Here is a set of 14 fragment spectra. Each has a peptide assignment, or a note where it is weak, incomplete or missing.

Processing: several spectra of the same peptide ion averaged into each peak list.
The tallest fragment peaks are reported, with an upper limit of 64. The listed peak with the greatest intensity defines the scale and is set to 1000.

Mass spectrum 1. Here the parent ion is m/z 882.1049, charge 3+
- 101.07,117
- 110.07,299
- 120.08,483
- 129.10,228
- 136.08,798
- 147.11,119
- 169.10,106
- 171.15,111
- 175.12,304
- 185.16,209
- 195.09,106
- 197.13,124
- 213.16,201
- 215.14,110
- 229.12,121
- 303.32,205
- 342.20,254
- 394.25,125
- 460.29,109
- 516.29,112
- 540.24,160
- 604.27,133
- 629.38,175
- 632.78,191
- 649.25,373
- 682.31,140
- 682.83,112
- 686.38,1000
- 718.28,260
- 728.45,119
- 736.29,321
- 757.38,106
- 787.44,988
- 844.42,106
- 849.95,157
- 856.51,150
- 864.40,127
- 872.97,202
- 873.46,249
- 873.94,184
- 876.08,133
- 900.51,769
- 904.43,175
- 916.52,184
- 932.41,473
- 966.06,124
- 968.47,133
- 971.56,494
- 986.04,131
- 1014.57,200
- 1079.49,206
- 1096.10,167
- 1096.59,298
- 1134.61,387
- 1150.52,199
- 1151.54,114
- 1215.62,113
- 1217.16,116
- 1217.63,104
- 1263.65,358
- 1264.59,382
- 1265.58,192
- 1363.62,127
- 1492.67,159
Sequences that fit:
  NHDTGVS(carb)PVFAGGVEYAITPEIATR (confidence 90%)
Modifications: carbamylation on S7 | Molecular formula: C116H178N32O39 | Calculated mass: 2643.2929 Da | Protein: Outer membrane protein A (ompA, P0A910) | Residues the ladder does not order: N1-V14, P20-E21, I22-T24
Ion assignments:
H immonium 110.07
F immonium 120.08
Y immonium 136.08
y1 175.12
PV internal 197.13
IT internal 215.14
VE internal 229.12
y4 460.29
b10-H2O++ 540.24
b12-H2O++ 604.27
b13-H2O++ 632.78
b14-H2O++ 682.31
y6 686.38
y7 787.44
b17-NH3++ 864.40
y8 900.51
b9-H2O 932.41
y9 971.56
b10-H2O 1079.49
y10 1134.61
b11-H2O 1150.52
y11 1263.65
b13-H2O 1264.59
b13-NH3 1265.58
b14-H2O 1363.62
b15-H2O 1492.67

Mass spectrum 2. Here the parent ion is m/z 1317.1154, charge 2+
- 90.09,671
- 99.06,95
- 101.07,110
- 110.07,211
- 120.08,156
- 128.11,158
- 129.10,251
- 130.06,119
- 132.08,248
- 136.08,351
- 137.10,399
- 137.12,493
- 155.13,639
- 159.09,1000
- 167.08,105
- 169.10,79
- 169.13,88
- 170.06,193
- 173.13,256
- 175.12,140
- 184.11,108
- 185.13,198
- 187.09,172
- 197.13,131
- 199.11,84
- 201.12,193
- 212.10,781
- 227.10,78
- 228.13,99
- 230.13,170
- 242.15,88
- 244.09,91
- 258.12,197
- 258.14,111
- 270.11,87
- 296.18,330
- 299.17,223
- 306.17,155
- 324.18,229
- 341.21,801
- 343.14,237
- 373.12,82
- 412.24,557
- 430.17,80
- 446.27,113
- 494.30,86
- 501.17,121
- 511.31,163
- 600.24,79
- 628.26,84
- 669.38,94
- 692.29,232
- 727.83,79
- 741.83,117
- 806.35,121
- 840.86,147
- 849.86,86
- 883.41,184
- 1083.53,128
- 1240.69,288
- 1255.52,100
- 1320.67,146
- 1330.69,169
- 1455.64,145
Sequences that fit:
  (cam)-VTPNM(cam)STWR(cam)PC(cam)DQVESAVAWK (confidence 25%)
  VTPNM(cam)STWR(cam)PC(cam)DQVE(cam)SAVAWK (confidence 15%)
  VTPNM(cam)STWR(cam)PC(cam)D(cam)QVESAVAWK (confidence 15%)
Localization is not certain.
Ion assignments (first sequence):
Q immonium 101.07
a1 129.10
W immonium 159.09
b2 258.14

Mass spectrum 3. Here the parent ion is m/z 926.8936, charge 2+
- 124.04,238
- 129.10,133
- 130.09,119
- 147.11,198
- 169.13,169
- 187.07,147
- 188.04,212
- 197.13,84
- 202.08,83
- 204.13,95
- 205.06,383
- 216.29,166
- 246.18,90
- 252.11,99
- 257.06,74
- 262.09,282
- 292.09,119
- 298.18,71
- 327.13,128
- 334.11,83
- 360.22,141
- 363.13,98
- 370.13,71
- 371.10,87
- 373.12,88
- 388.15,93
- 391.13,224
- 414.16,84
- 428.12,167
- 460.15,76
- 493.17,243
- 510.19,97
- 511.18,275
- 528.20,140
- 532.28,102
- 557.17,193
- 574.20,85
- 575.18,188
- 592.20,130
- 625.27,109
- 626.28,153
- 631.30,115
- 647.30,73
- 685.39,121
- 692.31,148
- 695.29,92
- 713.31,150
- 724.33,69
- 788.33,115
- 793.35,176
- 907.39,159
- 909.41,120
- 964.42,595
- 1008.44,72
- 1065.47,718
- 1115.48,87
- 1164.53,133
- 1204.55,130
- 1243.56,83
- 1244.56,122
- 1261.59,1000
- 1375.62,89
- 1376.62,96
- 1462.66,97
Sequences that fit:
  GM(ox)GESNPVTGNTC(cam)D(cam)NVK (confidence 99%)
Modifications: oxidation on M2, carbamidomethylation on C13 and carbamidomethylation on D14 | Molecular formula: C71H117N23O31S2 | Calculated mass: 1851.7727 Da | Protein: Outer membrane protein A (ompA, P0A910) | Residues the ladder does not order: G1-M2
Ion assignments:
y1-H2O 129.10
y1-NH3 130.09
y1 147.11
PV-CO internal 169.13
GE internal 187.07
PV internal 197.13
SN internal 202.08
b2 205.06
y2 246.18
b3 262.09
PVT internal 298.18
b4-CH4SO 327.13
M(ox)GE internal 334.11
y3 360.22
a4 363.13
b4-H2O 373.12
GESN internal 388.15
b4 391.13
b5-CH4SO 414.16
b5-H2O 460.15
b6-CH4SO 528.20
y4 532.28
b6-H2O 574.20
b6-NH3 575.18
b6 592.20
y11++ 631.30
y5 692.31
b8-CH4SO 724.33
b8 788.33
y6 793.35
y7 907.39
y8 964.42
y9 1065.47
y10 1164.53
y11-H2O 1243.56
y11-NH3 1244.56
y11 1261.59
y12 1375.62
y12 isotope 1376.62
y13 1462.66

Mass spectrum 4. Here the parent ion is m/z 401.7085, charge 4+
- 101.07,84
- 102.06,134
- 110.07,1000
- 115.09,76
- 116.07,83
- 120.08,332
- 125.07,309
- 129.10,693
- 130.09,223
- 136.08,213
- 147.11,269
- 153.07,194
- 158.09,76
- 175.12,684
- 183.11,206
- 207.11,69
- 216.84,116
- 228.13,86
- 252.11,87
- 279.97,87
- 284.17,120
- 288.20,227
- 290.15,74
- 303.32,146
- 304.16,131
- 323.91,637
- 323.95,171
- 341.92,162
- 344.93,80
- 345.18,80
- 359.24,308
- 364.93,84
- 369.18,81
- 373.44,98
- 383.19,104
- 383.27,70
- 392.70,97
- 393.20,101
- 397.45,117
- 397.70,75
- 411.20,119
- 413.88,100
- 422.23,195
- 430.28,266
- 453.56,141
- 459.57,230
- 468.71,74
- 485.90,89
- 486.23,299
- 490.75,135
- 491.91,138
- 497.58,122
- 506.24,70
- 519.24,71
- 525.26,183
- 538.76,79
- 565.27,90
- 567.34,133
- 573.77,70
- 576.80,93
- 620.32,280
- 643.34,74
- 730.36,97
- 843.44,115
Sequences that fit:
  LNHSATHLM(diox)HAALR (confidence 99%)
Modifications: dioxidation on M9 | Molecular formula: C67H110N24O20S | Calculated mass: 1602.8049 Da | Protein: Alanine--tRNA ligase (alaS, P00957) | Residues the ladder does not order: A5-T6
Ion assignments:
H immonium 110.07
y1-NH3 158.09
y1 175.12
b2 228.13
NH internal 252.11
y5++ 284.17
y2 288.20
y12++++ 344.93
y12++++ isotope 345.18
y3 359.24
y13++++ 373.44
precursor-NH3++++ 397.45
precursor-NH3++++ isotope 397.70
y11+++ 413.88
y7++ 422.23
y4 430.28
y12+++ 459.57
y8++ 490.75
y13+++ 497.58
b5-NH3 506.24
b9++ 519.24
y5 567.34
y10++ 576.80
y11++ 620.32
y6 730.36
y7 843.44

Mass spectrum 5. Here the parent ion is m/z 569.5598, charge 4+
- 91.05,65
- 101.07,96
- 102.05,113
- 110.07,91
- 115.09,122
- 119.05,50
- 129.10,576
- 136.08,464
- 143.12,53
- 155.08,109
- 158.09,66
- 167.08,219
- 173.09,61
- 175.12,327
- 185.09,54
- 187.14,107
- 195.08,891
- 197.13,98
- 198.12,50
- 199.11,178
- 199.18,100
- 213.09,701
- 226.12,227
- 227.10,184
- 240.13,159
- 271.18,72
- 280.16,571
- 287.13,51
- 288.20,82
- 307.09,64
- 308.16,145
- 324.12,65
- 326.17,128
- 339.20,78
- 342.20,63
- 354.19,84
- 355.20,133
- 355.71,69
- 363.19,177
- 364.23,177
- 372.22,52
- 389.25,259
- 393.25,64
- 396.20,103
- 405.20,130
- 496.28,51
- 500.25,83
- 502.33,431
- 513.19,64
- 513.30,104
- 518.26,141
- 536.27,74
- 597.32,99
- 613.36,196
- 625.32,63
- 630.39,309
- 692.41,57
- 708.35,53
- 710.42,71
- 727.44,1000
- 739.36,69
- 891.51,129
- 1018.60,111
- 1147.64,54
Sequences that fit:
  ETLEDAVKHPEK(+8)YPQLTIR (confidence 90%)
Modifications: a heavy SILAC label on K12 | Molecular formula: C95[13C]6H163N25[15N]2O32 | Calculated mass: 2274.2099 Da | Protein: Autonomous glycyl radical cofactor (grcA, P68066) | Residues the ladder does not order: E1-Y13
Ion assignments:
Q immonium 101.07
a1 102.05
H immonium 110.07
Y immonium 136.08
y1-NH3 158.09
y1 175.12
PQ-CO internal 198.12
PE-CO internal 199.11
b2-H2O 213.09
PQ internal 226.12
PE internal 227.10
y2-NH3 271.18
y2 288.20
b3-H2O 326.17
PQL internal 339.20
y6-NH3++ 355.71
y6++ 364.23
y3-NH3 372.22
y3 389.25
y4 502.33
y5-NH3 613.36
y5 630.39
y6-NH3 710.42
y6 727.44

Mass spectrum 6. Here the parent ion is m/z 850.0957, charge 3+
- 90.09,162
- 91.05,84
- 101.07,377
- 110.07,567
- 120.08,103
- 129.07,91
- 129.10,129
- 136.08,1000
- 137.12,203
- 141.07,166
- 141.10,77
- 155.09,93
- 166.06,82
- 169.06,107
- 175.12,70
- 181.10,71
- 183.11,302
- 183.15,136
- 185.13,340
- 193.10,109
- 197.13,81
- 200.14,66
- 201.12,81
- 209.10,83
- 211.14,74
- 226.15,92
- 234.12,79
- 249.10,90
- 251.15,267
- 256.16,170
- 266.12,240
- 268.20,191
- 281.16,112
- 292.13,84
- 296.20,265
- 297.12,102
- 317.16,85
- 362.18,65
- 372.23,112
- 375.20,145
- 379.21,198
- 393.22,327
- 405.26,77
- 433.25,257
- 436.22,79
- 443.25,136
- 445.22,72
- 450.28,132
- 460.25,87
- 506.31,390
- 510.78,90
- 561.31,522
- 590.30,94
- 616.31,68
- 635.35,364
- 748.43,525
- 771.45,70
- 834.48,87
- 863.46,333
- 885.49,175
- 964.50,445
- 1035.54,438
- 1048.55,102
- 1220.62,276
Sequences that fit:
  VMIHQPLGGY(cam)QGQATDIEIHAR(cam) (confidence 60%)
Ion assignments:
Q immonium 101.07
H immonium 110.07
Y immonium 136.08

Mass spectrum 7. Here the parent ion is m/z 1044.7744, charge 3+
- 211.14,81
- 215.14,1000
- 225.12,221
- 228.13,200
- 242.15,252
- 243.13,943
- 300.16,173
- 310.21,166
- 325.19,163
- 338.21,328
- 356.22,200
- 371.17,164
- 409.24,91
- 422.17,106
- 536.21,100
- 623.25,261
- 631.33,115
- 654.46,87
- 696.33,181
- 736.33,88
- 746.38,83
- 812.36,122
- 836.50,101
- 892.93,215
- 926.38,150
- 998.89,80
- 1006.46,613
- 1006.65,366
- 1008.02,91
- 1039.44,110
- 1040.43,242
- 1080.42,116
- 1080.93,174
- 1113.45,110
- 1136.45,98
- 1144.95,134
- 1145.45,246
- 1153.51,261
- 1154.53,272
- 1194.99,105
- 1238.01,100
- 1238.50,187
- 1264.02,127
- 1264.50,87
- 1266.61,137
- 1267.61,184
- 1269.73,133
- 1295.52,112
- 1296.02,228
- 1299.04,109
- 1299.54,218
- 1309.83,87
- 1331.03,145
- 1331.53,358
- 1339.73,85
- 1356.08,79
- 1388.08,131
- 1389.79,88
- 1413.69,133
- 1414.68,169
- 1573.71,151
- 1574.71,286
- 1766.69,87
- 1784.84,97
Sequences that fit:
  ELIADSVEYMVN(deam)AHC(cam)ADAM(ox)VC(cam)ISNC(cam)DK (confidence 55%)
  ELIADSVEYM(ox)VN(deam)AHC(cam)ADAMVC(cam)ISNC(cam)DK (confidence 35%)
Localization is not certain.
Protein: Dihydroxy-acid dehydratase (ilvD, P05791)
Ion assignments (first sequence):
a2 215.14
b2-H2O 225.12
b2 243.13
IAD internal 300.16
b3-H2O 338.21
b3 356.22
b4-H2O 409.24
y3 422.17
y4 536.21
y5 623.25
y6 736.33
y22-CH4SO++ 1264.02
y22-CH4SO++ isotope 1264.50
y22++ 1296.02
b23++ 1299.04
b23++ isotope 1299.54
b24++ 1356.08
b14 1573.71
b14 isotope 1574.71

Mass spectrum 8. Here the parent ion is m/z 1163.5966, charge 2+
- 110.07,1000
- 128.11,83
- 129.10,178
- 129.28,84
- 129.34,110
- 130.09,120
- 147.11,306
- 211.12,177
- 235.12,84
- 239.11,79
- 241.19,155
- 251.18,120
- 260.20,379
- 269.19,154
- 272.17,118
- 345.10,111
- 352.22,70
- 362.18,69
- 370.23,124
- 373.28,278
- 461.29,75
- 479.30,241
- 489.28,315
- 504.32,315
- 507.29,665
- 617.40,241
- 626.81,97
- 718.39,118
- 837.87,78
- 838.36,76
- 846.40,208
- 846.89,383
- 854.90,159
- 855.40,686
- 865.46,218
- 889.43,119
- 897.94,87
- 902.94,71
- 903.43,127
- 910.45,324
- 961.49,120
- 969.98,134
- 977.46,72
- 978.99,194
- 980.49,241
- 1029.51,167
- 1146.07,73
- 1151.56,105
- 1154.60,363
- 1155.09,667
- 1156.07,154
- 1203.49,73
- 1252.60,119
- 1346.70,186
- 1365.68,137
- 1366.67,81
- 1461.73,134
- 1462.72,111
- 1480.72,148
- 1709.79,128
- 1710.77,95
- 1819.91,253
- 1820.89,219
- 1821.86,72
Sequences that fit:
  IIT(carb)HPNFNGNTLDNDIMLIK (confidence 99%)
Modifications: carbamylation on T3 | Molecular formula: C102H164N28O32S | Calculated mass: 2325.1787 Da | Residues the ladder does not order: I1-N8, G9-N10, N14-D15
Ion assignments:
H immonium 110.07
y1-H2O 129.10
y1-NH3 130.09
y1 147.11
HP internal 235.12
y2 260.20
DND internal 345.10
y3 373.28
y4 504.32
y5 617.40
b11++ 626.81
b15-NH3++ 846.89
b15++ 855.40
b16-H2O++ 902.94
b16-NH3++ 903.43
y8 961.49
y17-NH3++ 969.98
b17++ 977.46
b8 980.49
b10 1151.56
precursor-H2O++ 1154.60
precursor-NH3++ 1155.09
b11 1252.60
y12 1346.70
b12 1365.68
b12 isotope 1366.67
b13-H2O 1462.72
b13 1480.72
b15 1709.79
b15 isotope 1710.77

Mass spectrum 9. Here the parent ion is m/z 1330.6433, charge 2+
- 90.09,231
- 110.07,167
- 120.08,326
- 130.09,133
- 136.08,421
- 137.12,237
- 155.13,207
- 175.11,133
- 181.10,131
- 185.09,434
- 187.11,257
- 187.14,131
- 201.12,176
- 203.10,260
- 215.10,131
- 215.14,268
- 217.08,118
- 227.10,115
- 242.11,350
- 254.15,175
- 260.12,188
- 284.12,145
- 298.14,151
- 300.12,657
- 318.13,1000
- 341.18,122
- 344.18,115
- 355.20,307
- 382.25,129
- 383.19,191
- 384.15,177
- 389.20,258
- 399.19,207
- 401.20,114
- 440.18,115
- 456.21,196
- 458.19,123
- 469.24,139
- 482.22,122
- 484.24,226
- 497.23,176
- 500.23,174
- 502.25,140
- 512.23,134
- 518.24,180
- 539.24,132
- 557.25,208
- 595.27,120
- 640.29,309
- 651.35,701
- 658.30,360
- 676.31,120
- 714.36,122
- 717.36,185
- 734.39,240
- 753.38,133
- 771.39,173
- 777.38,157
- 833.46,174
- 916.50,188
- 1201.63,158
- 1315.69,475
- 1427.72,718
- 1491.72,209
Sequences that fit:
  TTDVTGTIELPEGVEM(cam)VM(cam)PGDNIK (confidence 35%)
Ion assignments:
y1-NH3 130.09
a2 175.11
b2-H2O 185.09
b2 203.10
TGT-H2O internal 242.11
TGT internal 260.12
PEG internal 284.12
b3-H2O 300.12
b3 318.13
TIE internal 344.18
PEGV internal 383.19
PGDN internal 384.15
b4-H2O 399.19
GTIE internal 401.20
PGDNI internal 497.23
b5-H2O 500.23
PEGVE internal 512.23
b5 518.24
b6-H2O 557.25
b7-H2O 658.30
b7 676.31
b8-H2O 771.39

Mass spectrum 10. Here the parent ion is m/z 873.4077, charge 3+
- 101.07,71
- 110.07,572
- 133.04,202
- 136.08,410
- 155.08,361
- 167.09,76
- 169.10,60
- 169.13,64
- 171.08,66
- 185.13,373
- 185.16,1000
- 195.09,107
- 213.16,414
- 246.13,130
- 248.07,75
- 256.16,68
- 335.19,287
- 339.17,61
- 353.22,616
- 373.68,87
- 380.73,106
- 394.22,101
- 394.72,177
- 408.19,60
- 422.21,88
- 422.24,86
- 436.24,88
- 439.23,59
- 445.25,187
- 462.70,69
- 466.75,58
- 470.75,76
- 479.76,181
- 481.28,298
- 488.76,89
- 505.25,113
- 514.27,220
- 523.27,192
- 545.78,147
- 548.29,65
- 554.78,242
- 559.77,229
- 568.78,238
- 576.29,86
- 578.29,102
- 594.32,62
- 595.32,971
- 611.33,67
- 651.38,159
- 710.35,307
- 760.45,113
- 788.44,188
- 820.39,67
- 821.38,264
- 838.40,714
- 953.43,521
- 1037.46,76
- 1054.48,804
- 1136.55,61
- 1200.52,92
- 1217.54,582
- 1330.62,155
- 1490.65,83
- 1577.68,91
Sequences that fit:
  LVAMGGIGHT(cam)SC(cam)LYTDQDNQPAR(cam) (confidence 60%)
Ion assignments:
Q immonium 101.07
H immonium 110.07
C(cam) immonium 133.04
Y immonium 136.08
a2 185.16
b2 213.16
b10-H2O++ 488.76
b19-NH3++ 1037.46

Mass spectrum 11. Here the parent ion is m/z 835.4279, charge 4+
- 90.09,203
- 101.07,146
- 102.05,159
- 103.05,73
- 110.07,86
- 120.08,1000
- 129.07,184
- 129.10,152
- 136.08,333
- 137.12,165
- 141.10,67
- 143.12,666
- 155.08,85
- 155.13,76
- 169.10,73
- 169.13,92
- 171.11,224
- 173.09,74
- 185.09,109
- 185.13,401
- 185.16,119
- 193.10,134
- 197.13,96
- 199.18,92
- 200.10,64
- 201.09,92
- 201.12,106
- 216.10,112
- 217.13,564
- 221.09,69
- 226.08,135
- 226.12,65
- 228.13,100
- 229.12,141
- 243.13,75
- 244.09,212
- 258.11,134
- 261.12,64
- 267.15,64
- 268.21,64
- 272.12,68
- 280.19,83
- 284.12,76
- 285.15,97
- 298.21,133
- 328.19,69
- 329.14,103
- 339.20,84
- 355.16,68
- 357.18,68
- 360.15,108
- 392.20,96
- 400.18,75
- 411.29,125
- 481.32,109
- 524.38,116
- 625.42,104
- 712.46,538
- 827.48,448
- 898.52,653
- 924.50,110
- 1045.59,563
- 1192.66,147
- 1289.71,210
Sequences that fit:
  GINESDMVLM(ox)PDASTA(me3)VIDPFFADSTLIIR(me3) (confidence 30%)
  GINESDM(ox)VLMPDASTA(me3)VIDPFFADSTLIIR(me3) (confidence 30%)
Localization is not certain.
Ion assignments (first sequence):
E immonium 102.05
F immonium 120.08
a2 143.12
b2 171.11
b3-H2O 267.15
b3 285.15

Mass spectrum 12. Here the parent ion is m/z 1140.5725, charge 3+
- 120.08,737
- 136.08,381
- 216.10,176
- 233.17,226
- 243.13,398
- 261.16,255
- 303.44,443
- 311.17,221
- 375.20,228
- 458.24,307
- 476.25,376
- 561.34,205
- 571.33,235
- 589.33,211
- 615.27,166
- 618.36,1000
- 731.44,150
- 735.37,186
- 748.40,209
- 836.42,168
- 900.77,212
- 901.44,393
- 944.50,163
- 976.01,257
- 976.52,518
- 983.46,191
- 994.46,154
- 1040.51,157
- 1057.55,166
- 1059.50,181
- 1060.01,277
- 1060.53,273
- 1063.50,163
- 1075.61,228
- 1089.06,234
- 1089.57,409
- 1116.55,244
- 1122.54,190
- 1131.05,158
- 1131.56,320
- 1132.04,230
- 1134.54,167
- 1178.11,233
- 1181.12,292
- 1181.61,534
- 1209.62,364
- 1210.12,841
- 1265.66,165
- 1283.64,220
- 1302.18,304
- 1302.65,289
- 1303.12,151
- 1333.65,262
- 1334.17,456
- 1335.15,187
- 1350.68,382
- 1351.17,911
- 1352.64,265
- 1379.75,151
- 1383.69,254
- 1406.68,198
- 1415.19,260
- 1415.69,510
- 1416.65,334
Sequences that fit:
  FLNTLYTM(ox)GPSPEPNMTILWSEKLPLNFK and a sodium ion in place of a proton (+21.982 Da), position not fixed by the fragments (confidence 45%)
  FLNTLYTMGPSPEPNM(ox)TILWSEKLPLNFK with a sodium ion in place of a proton (+21.982 Da) (unlocalised) (confidence 40%)
Localization is not certain.
Protein: Formate acetyltransferase 1 (pflB, P09373)
Ion assignments (first sequence):
F immonium 120.08
Y immonium 136.08
a2 233.17
b2 261.16
b3 375.20
b4-H2O 458.24
b4 476.25
a5 561.34
b5-H2O 571.33
b5 589.33
y5 618.36
y6 731.44
b6-NH3 735.37
b7-NH3 836.42
b8-NH3 983.46
y10-H2O 1265.66
y11-NH3 1379.75

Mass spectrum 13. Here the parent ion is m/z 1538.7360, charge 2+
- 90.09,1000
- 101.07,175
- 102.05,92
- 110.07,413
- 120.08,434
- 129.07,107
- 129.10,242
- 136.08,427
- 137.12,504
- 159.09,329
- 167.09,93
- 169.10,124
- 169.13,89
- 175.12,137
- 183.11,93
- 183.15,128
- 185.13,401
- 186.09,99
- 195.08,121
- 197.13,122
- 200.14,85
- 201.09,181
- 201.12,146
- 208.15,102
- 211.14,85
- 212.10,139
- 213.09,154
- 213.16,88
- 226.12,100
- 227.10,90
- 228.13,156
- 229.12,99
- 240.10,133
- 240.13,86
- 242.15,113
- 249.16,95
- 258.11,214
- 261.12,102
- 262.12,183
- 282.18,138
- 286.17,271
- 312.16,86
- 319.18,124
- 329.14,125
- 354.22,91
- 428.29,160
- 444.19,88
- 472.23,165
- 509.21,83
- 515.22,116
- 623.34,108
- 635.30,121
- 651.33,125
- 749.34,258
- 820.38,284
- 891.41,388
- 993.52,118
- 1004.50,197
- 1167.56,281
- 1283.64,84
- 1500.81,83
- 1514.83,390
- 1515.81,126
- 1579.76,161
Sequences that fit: no confident match

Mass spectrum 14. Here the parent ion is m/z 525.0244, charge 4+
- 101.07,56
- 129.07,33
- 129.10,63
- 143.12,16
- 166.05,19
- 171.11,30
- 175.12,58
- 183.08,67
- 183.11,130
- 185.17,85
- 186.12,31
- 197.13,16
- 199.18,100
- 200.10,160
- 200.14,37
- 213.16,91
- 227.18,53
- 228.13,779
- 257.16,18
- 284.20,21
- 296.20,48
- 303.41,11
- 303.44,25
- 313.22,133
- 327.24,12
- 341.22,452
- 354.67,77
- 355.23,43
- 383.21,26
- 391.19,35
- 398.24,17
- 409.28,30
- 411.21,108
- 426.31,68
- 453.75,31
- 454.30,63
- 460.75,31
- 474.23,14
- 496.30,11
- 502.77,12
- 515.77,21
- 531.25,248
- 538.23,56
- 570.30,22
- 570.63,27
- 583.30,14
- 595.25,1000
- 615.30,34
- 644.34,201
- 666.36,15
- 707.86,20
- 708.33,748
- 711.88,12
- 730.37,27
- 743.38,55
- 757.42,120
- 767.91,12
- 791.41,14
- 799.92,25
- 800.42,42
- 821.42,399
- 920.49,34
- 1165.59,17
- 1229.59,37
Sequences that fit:
  AQVAQ(deam)IAGKPSSEVSM(ox)IHAR (confidence 90%)
Modifications: deamidation on Q5 and oxidation on M16 | Molecular formula: C88H149N27O30S | Calculated mass: 2096.0684 Da | Protein: Osmotically-inducible putative lipoprotein OsmE (osmE, P0ADB1) | Residues the ladder does not order: A1-Q2, V3-Q5, G8-K9, P10-V14, S15-M16, H18-A19
Ion assignments:
Q immonium 101.07
y1 175.12
b2-NH3 183.08
b2 200.10
y3 383.21
y4 496.30
y11-CH4SO++ 583.30
y11++ 615.30
y6-CH4SO 666.36
y13++ 707.86
y6 730.37
y14++ 743.38
y15-CH4SO++ 767.91
y15-NH3++ 791.41
y15++ 799.92
y15++ isotope 800.42
y11-CH4SO 1165.59
y11 1229.59

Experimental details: This sample is of Escherichia coli origin. Fragmented using HCD.